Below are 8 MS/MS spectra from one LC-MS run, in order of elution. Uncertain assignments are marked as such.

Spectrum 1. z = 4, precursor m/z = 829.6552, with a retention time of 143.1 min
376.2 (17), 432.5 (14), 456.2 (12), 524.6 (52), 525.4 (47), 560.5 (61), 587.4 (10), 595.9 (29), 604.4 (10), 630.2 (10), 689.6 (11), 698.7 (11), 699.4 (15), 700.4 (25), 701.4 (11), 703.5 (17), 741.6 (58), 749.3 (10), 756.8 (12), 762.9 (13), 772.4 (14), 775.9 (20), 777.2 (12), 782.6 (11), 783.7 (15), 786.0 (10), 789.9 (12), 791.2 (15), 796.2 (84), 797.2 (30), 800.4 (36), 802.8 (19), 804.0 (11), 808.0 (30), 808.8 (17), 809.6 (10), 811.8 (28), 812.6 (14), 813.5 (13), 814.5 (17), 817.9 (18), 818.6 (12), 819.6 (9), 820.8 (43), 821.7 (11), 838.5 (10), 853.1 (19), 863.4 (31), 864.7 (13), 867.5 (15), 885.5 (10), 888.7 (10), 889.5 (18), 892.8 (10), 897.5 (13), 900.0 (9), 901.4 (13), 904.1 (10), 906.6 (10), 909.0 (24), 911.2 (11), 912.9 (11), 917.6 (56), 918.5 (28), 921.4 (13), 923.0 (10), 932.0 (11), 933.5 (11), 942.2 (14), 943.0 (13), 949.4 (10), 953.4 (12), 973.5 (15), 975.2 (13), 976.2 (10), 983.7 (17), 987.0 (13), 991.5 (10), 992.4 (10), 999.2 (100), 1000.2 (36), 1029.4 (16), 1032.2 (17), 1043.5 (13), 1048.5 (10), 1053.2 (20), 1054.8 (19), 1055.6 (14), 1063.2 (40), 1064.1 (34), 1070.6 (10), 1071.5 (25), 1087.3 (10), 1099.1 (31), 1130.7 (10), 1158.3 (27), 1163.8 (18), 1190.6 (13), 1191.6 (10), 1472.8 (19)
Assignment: (+229.16)-EIDLYQGAAQYENPPHIYALTDNMYR via the M+1 peak (low); else (+229.16)-EIDLYQGAAQYENPPHIYALTDN(+0.98)MYR (very low); else (+229.16)-EIDLYQGAAQYENPPHIYALTDNMYR(+0.98) (very low)
Fragment assignments, taking the likeliest candidate: 983.7: y8; 796.2: y13^2+; 853.1: y14^2+; 917.6: y15^2+; 999.2: y16^2+; 1063.2: y17^2+; 587.4: b3; 700.4: b4; 863.4: b5; 991.5: b6; 1048.5: b7; 560.5: b8^2+; 1190.6: b9; 741.6: b11^2+; 701.4: b4 M+1; 1191.6: b9 M+1

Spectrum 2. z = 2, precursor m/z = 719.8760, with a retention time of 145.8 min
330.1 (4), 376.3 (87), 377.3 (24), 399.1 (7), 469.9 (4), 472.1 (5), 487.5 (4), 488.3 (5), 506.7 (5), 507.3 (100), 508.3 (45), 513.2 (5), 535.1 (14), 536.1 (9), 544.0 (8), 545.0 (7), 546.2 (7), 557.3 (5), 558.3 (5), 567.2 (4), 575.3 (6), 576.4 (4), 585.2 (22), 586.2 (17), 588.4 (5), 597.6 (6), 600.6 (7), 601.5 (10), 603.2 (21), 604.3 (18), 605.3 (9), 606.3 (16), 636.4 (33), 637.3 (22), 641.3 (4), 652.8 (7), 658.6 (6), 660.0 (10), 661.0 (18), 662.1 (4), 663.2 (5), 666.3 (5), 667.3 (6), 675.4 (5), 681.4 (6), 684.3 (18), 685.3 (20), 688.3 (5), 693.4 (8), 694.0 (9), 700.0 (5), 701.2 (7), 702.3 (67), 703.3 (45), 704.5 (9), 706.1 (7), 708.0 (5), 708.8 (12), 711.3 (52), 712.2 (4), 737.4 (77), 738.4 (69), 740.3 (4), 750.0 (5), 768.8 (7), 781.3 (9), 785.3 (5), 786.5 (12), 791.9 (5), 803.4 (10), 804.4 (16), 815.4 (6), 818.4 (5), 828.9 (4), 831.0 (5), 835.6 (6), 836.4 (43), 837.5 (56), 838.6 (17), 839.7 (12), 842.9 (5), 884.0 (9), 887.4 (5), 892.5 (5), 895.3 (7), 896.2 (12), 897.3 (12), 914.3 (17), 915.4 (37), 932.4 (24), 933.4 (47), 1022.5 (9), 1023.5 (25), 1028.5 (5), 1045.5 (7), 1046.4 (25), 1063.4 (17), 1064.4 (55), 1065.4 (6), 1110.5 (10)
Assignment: DLTSWVTEMK(+229.16) (very high)
Fragment assignments: 376.3: y1; 507.3: y2; 636.4: y3; 737.4: y4; 836.4: y5; 1022.5: y6; 330.1: b3; 603.2: b5; 702.3: b6; 803.4: b7; 932.4: b8; 1063.4: b9; 818.4: y5-H2O; 399.1: b4-H2O; 585.2: b5-H2O; 684.3: b6-H2O; 785.3: b7-H2O; 914.3: b8-H2O; 1045.5: b9-H2O; 575.3: a5; 377.3: y1 M+1; 508.3: y2 M+1

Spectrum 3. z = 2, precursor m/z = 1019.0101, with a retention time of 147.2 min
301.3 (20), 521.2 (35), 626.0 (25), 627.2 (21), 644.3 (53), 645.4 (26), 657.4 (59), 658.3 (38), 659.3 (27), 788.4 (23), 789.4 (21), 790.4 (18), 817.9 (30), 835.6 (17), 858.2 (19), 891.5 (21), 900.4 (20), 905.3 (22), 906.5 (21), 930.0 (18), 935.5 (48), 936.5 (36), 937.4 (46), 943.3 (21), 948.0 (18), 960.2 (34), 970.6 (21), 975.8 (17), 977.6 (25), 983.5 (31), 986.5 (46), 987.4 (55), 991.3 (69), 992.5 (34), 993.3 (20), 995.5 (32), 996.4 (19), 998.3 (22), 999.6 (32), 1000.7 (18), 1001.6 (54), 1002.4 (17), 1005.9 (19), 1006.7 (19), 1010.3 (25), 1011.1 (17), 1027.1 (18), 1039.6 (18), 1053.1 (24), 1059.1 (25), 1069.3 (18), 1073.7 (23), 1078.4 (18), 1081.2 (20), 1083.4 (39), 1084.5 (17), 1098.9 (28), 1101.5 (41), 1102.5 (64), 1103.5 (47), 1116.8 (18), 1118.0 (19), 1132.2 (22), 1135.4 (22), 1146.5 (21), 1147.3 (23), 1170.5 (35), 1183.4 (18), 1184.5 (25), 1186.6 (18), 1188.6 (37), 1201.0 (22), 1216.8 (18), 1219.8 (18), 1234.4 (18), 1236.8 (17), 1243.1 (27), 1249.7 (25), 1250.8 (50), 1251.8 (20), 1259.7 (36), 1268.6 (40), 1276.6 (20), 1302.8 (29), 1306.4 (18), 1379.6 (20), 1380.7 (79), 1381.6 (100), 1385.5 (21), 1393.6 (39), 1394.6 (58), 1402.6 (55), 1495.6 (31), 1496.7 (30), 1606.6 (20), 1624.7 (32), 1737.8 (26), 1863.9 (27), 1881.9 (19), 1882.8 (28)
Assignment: (+229.16)-AIQDMFPN(+0.98)MDQEVIR (low)
Fragment assignments: 644.3: y5; 1102.5: y9; 1249.7: y10; 1380.7: y11; 1495.6: y12; 657.4: b4; 788.4: b5; 935.5: b6; 1393.6: b10; 645.4: y5 M+1; 936.5: b6 M+1; 1103.5: y9 M+1; 1496.7: y12 M+1

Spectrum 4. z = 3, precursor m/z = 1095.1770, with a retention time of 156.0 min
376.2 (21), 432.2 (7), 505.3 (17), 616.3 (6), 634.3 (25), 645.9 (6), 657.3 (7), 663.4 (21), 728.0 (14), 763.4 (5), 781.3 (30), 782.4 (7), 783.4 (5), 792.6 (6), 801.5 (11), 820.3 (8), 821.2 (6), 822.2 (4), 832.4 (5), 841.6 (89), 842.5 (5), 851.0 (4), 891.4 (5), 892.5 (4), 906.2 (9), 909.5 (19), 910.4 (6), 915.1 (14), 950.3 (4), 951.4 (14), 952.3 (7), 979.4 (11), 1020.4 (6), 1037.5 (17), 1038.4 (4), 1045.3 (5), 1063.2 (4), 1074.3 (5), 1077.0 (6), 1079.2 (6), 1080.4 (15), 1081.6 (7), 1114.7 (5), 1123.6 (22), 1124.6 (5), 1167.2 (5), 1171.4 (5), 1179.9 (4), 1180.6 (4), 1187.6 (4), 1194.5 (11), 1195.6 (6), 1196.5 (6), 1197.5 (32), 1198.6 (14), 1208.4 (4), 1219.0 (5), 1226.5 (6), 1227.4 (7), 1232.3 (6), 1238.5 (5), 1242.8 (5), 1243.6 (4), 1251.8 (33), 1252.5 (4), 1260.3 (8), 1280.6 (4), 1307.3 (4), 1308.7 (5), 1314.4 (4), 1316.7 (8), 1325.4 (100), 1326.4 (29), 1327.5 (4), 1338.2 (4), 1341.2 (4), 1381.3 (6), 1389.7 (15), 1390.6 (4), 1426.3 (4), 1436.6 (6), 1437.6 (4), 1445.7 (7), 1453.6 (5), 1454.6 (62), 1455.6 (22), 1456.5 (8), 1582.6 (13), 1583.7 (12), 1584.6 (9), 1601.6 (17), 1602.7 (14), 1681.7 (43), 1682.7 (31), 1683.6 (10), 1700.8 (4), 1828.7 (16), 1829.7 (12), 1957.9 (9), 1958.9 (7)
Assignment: (+229.16)-TTPQYMEN(+0.98)MEQVFEQC(+57.02)QQFEEK(+229.16) (low); else (+229.16)-TTPQYMENMEQVFEQC(+57.02)QQFEEK(+229.16) via the M+1 peak (very low)
Fragment assignments, taking the likeliest candidate: 376.2: y1; 505.3: y2; 634.3: y3; 781.3: y4; 909.5: y5; 1037.5: y6; 1197.5: y7; 663.4: y8^2+; 1454.6: y9; 728.0: y9^2+; 1601.6: y10; 801.5: y10^2+; 1700.8: y11; 851.0: y11^2+; 1828.7: y12; 915.1: y12^2+; 1957.9: y13; 979.4: y13^2+; 432.2: b2; 657.3: b4; 820.3: b5; 951.4: b6; 1080.4: b7; 841.6: b12^2+; 1251.8: b18^2+; 616.3: y3-H2O; 763.4: y4-H2O; 891.4: y5-H2O; 1020.4: y6-NH3; 1180.6: y7-NH3; 1436.6: y9-H2O; 1316.7: b19-H2O^2+; 1325.4: y8 or b19^2+; 782.4: y4 M+1; 910.4: y5 M+1; 952.3: b6 M+1; 1038.4: y6 M+1; 1198.6: y7 M+1; 1602.7: y10 M+1

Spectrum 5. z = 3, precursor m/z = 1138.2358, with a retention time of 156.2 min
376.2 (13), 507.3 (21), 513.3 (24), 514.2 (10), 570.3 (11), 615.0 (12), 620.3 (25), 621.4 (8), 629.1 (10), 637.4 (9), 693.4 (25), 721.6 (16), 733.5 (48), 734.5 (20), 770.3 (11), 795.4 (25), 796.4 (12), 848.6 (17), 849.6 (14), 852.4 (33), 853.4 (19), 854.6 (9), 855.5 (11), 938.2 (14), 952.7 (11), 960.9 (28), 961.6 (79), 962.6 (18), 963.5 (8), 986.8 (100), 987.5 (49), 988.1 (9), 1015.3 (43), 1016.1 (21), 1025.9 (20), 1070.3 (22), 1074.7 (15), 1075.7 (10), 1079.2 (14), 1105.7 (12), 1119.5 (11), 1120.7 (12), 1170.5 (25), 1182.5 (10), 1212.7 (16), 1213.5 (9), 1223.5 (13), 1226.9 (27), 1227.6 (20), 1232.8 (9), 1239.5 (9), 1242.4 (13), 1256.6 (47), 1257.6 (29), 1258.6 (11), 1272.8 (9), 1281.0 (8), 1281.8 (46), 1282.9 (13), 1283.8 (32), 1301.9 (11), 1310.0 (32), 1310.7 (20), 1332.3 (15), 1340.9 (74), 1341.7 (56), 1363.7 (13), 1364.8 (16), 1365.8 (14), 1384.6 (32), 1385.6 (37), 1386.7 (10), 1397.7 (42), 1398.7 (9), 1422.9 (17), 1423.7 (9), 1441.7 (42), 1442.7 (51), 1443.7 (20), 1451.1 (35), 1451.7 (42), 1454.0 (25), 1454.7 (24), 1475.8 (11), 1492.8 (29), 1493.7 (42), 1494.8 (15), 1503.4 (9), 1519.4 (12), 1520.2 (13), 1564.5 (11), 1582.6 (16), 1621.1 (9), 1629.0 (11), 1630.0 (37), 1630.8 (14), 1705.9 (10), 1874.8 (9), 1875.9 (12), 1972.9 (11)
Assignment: (+229.16)-GPEGPQGPP(+15.99)GHQGPP(+15.99)GPDEC(+57.02)EILDIIMK(+229.16) (moderate)
Fragment assignments: 376.2: y1; 507.3: y2; 620.3: y3; 733.5: y4; 848.6: y5; 961.6: y6; 1074.7: y7; 1363.7: y9; 1492.8: y10; 1874.8: y14; 938.2: y14^2+; 986.8: y15^2+; 1015.3: y16^2+; 1079.2: y17^2+; 1232.8: y20^2+; 1281.0: y21^2+; 1310.0: y22^2+; 1451.1: y25^2+; 513.3: b3; 570.3: b4; 795.4: b6; 852.4: b7; 1119.5: b10; 1256.6: b11; 1384.6: b12; 1441.7: b13; 721.6: b13^2+; 770.3: b14^2+; 960.9: b18^2+; 1025.9: b19^2+; 1105.7: b20^2+; 1170.5: b21^2+; 1340.9: b24^2+; 1519.4: b27^2+; 1475.8: y10-NH3; 1364.8: y23-H2O^2+; 514.2: b3 M+1; 621.4: y3 M+1; 734.5: y4 M+1; 796.4: b6 M+1; 853.4: b7 M+1; 962.6: y6 M+1; 1075.7: y7 M+1; 1257.6: b11 M+1; 1875.9: y14 M+1

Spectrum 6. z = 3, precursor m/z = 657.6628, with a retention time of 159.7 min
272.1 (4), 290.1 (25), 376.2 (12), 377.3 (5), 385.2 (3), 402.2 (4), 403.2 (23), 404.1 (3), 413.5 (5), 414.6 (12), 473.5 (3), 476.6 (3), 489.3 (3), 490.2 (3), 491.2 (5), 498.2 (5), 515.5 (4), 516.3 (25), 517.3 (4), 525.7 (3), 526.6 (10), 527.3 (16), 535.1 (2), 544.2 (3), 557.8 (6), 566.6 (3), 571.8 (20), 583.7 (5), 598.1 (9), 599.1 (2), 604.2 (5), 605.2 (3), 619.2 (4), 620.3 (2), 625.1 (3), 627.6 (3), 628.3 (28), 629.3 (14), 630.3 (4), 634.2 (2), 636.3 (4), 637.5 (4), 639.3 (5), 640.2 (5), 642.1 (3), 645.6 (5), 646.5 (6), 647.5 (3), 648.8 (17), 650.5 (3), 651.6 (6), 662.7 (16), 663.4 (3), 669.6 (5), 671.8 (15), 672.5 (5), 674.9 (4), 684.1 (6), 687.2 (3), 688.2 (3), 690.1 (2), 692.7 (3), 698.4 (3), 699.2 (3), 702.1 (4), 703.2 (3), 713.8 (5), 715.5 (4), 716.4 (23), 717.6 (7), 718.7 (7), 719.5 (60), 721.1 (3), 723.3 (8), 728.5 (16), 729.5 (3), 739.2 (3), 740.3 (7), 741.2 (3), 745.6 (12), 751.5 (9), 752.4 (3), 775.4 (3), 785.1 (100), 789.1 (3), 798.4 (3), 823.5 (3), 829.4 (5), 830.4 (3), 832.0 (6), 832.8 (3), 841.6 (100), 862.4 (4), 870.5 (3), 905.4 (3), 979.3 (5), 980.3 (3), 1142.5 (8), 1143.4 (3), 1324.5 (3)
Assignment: (+229.16)-M(+15.99)PC(+57.02)TEDYLSLILN(+0.98)R (moderate); else (+229.16)-M(+15.99)PC(+57.02)TEDYLSLILNR(+0.98) (very low); else (+229.16)-MP(+15.99)C(+57.02)TEDYLSLILN(+0.98)R (very low)
Fragment assignments, taking the likeliest candidate: 290.1: y2; 403.2: y3; 516.3: y4; 716.4: y6; 634.2: b3; 979.3: b6; 1142.5: b7; 571.8: b7^2+; 628.3: b8^2+; 671.8: b9^2+; 728.5: b10^2+; 785.1: b11^2+; 841.6: b12^2+; 272.1: y2-H2O; 385.2: y3-H2O; 498.2: y4-H2O; 698.4: y6-H2O; 662.7: b9-H2O^2+; 719.5: b10-H2O^2+; 404.1: y3 M+1; 517.3: y4 M+1; 717.6: y6 M+1; 980.3: b6 M+1; 1143.4: b7 M+1

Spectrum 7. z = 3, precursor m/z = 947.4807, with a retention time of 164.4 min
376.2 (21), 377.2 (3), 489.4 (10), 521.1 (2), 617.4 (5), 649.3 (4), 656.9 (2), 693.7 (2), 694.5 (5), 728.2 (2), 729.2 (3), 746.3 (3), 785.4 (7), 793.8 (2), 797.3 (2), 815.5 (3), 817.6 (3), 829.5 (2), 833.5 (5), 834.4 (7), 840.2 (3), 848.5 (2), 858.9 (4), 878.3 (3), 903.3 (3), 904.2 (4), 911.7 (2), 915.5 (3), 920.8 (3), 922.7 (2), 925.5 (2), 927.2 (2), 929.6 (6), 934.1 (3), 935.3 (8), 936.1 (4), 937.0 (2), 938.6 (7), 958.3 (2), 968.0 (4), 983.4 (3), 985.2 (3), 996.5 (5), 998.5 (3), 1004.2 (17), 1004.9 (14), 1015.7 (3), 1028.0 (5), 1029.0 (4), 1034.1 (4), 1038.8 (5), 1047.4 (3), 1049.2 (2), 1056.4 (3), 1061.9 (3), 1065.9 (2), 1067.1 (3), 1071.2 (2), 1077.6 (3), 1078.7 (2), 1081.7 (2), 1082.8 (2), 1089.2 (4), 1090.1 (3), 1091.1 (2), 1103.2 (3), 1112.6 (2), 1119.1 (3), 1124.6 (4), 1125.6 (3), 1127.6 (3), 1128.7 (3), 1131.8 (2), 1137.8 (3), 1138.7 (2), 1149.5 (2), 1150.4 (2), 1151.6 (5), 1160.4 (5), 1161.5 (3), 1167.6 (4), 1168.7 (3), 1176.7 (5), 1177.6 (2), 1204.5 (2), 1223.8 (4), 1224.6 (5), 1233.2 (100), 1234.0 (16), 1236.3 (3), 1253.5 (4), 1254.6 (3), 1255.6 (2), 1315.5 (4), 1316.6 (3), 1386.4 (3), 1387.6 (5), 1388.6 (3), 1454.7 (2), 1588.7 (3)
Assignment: (+229.16)-YEFGAC(+57.02)TGSLASLEQYSEQLK(+229.16) via the M+1 peak (low); else (+229.16)-YEFGAC(+57.02)TGSLASLEQ(+0.98)YSEQLK(+229.16) (very low)
Fragment assignments, taking the likeliest candidate: 376.2: y1; 489.4: y2; 617.4: y3; 833.5: y5; 996.5: y6; 1124.6: y7; 1253.5: y8; 797.3: b5; 1004.2: b16^2+; 815.5: y5-H2O; 377.2: y1 M+1; 1125.6: y7 M+1; 1254.6: y8 M+1

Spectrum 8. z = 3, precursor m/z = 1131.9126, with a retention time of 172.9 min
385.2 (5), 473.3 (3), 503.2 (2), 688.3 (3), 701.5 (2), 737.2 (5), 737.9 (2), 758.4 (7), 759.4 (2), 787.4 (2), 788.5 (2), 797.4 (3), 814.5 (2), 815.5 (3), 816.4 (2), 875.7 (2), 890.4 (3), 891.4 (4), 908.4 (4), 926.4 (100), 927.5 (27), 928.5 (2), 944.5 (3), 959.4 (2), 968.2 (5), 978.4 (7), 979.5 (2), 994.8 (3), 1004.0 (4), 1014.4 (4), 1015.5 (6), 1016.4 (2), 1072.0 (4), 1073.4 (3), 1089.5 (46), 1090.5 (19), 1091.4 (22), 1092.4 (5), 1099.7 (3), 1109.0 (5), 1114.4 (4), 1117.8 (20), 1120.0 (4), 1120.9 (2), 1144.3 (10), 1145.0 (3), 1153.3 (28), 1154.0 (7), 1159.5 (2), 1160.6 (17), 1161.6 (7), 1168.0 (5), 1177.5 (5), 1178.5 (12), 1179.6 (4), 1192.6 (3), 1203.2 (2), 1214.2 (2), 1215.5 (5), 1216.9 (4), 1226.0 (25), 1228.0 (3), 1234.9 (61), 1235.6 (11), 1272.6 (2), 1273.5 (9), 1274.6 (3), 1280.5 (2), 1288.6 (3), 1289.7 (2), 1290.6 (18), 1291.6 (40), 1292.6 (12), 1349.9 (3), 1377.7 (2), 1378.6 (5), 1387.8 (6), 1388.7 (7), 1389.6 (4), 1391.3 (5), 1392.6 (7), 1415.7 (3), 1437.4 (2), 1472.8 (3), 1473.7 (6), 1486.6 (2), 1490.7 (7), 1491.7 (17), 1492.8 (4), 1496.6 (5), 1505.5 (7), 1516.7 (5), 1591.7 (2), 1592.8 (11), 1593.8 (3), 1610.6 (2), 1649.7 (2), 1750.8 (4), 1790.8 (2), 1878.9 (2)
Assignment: (+229.16)-ASN(+0.98)GMEASITVTVTGTQGANLAYPAGSTQPIR (high)
Fragment assignments: 385.2: y3; 701.5: y6; 758.4: y7; 926.4: y9; 1089.5: y10; 1160.6: y11; 1387.8: y13; 503.2: b3; 891.4: b7; 978.4: b8; 1091.4: b9; 1192.6: b10; 1291.6: b11; 1392.6: b12; 1491.7: b13; 1592.8: b14; 1649.7: b15; 1750.8: b16; 1878.9: b17; 1004.0: b19^2+; 1117.8: b21^2+; 1153.3: b22^2+; 1234.9: b23^2+; 908.4: y9-H2O; 1473.7: b13-H2O; 959.4: b18-H2O^2+; 1144.3: b22-H2O^2+; 1226.0: b23-H2O^2+ or b23-NH3^2+; 1273.5: b11-H2O or y12; 759.4: y7 M+1; 927.5: y9 M+1; 979.5: b8 M+1; 1090.5: y10 M+1; 1092.4: b9 M+1; 1161.6: y11 M+1; 1292.6: b11 M+1; 1492.8: b13 M+1; 1593.8: b14 M+1

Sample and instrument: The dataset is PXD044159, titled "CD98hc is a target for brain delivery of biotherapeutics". The sample was taken from Homo sapiens. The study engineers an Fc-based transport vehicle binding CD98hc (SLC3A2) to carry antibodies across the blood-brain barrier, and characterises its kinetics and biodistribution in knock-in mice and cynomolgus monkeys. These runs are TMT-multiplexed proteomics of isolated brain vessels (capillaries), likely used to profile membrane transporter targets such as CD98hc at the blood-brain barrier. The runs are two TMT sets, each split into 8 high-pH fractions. Brain capillaries lysed in DDM buffer, sonicated, reduced/alkylated, TCA-precipitated, LysC/trypsin digested, TMT 10-plex labelled, pooled, high-pH reversed-phase fractionated into 8 fractions; LC-MS2/MS3 on Orbitrap Fusion. Digestion protease: trypsin. The fragmentation method was CID, and the measurements were made on Orbitrap Fusion. Low-resolution MS/MS; allow 0.5 m/z on fragment masses.